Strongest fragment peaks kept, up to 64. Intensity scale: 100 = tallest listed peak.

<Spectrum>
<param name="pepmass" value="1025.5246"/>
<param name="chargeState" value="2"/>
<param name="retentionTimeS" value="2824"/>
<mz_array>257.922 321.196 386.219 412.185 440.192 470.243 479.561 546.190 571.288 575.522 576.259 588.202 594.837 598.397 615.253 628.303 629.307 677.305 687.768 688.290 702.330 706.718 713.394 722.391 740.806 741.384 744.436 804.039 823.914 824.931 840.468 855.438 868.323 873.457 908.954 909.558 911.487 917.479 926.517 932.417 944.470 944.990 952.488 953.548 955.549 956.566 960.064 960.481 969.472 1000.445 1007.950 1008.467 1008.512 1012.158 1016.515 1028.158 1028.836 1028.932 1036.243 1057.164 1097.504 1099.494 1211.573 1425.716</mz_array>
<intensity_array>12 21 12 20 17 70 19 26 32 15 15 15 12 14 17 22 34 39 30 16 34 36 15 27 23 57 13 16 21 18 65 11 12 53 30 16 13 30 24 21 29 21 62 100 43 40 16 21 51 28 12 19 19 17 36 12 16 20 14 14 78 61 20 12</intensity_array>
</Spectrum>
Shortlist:
* IPMGATGIVIPHWTGDVSAQ | confident, 99%
Mods: none
Elemental formula: C92H144N24O27S
Monoisotopic mass: 2049.0353 Da
Error: -0.3 ppm
Intensity explained: 41%
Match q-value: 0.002
Residues the ladder does not order: I1-A5, H12-W13, G15-D16, S18-A19
Fragment assignments:
b5 470.243
b6 571.288
y6 576.259
b7 628.303
y7 677.305
a8 713.394
b8 741.384
b16 2+ 823.914
b9 840.468
b17 2+ 873.457
b19 2+ 952.488
b10 953.548
y19-NH3 2+ 960.481
y9 1000.445
p-H2O 2+ 1016.515
y10 1097.504

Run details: The biological material was derived from Mycobacterium phage Bxb1. The sample: material: purified phage particles; extract: SDS lysate, S-trap tryptic digest. enzyme=trypsin. Data were collected on timsTOF Pro 2.